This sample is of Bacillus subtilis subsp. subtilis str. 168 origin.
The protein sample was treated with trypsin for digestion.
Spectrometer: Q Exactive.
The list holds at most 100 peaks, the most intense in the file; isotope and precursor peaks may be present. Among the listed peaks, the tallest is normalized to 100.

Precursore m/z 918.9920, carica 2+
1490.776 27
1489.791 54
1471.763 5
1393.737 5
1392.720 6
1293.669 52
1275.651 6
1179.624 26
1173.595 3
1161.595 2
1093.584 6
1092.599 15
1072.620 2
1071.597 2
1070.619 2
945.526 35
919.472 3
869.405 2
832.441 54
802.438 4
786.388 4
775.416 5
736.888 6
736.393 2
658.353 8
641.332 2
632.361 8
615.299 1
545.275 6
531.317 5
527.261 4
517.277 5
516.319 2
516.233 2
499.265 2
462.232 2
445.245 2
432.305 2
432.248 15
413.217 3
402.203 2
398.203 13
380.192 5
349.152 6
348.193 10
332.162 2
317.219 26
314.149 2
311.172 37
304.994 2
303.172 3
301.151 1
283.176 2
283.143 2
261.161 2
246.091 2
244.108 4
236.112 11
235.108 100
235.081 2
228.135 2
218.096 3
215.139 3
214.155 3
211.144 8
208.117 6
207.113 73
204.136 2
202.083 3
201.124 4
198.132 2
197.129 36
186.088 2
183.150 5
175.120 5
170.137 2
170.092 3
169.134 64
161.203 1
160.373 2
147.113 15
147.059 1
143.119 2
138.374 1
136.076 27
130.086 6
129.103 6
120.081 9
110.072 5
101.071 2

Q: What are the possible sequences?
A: {"AYLPVNSFLGE[+14.0157]TVDGIK": "90%"}

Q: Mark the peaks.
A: 120.08 imm(F), 129.10 y1-18, 130.09 y1-17, 136.08 imm(Y), 147.11 y1, 169.13 internal-PV-28, 170.14 internal-PV-28 isotope, 183.15 internal-LP-28, 197.13 internal-PV, 198.13 internal-PV isotope, 201.12 internal-TV, 202.08 internal-NS, 207.11 a2, 208.12 a2 isotope, 211.14 internal-LP, 235.11 b2, 236.11 b2 isotope, 261.16 internal-FL, 283.14 internal-VNS-18, 301.15 internal-VNS, 311.17 internal-PVN, 317.22 y3, 348.19 b3, 349.15 internal-NSF, 398.20 internal-PVNS, 432.25 y4, 445.25 b4, 462.23 internal-NSFL, 531.32 y5, 545.28 internal-PVNSF, 632.36 y6, 641.33 b6-17, 658.35 b6, 736.39 y14-18^2, 736.89 y14-17^2, 775.42 y7, 832.44 y8, 945.53 y9, 1092.60 y10, 1179.62 y11, 1275.65 y12-18, 1293.67 y12, 1489.79 y14

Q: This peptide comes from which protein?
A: Ribosomal protein L11 methyltransferase (prmA, P54460), residues 66 to 82.